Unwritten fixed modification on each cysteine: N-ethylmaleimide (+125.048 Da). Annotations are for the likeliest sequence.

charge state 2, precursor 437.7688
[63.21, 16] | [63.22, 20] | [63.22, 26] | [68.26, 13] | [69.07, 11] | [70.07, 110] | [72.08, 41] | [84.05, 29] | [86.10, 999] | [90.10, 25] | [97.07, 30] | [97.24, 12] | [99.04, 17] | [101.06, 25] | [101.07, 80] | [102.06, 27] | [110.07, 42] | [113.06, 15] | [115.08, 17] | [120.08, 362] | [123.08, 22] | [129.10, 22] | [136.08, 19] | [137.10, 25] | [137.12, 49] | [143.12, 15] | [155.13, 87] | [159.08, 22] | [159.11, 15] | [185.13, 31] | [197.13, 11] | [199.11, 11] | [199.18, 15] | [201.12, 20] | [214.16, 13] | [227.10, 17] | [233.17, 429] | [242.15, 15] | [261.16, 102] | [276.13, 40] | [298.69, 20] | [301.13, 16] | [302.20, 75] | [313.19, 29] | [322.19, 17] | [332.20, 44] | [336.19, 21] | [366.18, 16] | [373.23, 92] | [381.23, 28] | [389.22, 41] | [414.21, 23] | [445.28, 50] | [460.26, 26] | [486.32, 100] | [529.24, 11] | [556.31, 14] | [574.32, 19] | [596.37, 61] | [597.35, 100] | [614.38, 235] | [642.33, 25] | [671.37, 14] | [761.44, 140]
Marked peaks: 84.05 -> immonium Q-NH3, 86.10 -> immonium L/I, 101.07 -> immonium Q, 120.08 -> immonium F, 137.12 -> y1-H2O, 155.13 -> y1, 185.13 -> internal IA, 214.16 -> internal QI-CO, 233.17 -> a2, 242.15 -> internal QI, 261.16 -> b2, 276.13 -> internal FQ, 302.20 -> y2, 313.19 -> internal QIA, 332.20 -> internal IAF, 373.23 -> y3, 381.23 -> y6 2+, 389.22 -> b3, 460.26 -> internal FQIA, 486.32 -> y4, 556.31 -> b5-NH3, 597.35 -> y5-NH3, 614.38 -> y5, 761.44 -> y6
First choice: LFQIAFK[Label:13C(6)15N(2)]
Certainty: 99%
Chemical formula: C38[13C]6H67N7[15N]2O9
Calculated mass: 873.5204 Da
Bond coverage: 6 of 6
Precursor neutral mass: 873.523 Da
Order taken from the database: none

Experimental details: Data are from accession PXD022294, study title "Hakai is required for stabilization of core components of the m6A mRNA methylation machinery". Species: Drosophila melanogaster. Experimental condition: strain: S2R+; material: cells; silac mix: Hakai knockdown (heavy) vs lacZ control knockdown (light), forward. The digest was prepared with trypsin. Spectra were acquired by HCD fragmentation; the instrument was Q Exactive Plus.